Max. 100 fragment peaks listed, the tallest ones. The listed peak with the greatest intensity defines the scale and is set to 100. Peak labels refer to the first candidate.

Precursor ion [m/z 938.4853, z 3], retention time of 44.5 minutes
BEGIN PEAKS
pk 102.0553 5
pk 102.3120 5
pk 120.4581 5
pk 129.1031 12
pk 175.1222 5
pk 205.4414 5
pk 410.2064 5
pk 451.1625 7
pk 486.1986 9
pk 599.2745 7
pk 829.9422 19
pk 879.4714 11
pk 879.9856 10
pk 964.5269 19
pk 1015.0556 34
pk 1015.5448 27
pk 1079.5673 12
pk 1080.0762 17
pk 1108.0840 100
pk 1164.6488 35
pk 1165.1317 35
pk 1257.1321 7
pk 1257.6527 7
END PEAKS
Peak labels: 175.12 = y1; 829.94 = y15++; 879.47 = y16++; 964.53 = y18++; 1015.06 = y19++; 1079.57 = y20++; 1108.08 = y21++; 486.20 = b6; 599.27 = b7; 102.06 = E immonium; 1080.08 = y20++ 13C
Potential peptides:
1. AGDGGQLGETGLVGQSQAMRDLAALIER (90%)
Calculated monoisotopic mass: 2812.4138 Da; Explained intensity: 60%; Source protein: Sigma-54-dependent Fis family transcriptional regulator (C3Y92_09430, A0A4P6HJX1); Order not fixed by the main ion series: A1-Q6, G11-L12, G14-E27

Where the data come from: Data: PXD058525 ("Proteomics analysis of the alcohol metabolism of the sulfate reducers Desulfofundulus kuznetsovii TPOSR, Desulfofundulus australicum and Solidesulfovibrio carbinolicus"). Sample conditions: material: cells; genotype: wild type; treatment: electron donor: ethanol; dose: 20 mM; medium: sulfate basal medium with cobalt and vitamin B12; time: mid-exponential phase. The proteins were cleaved with trypsin. Acquired on Orbitrap Exploris 480 with HCD.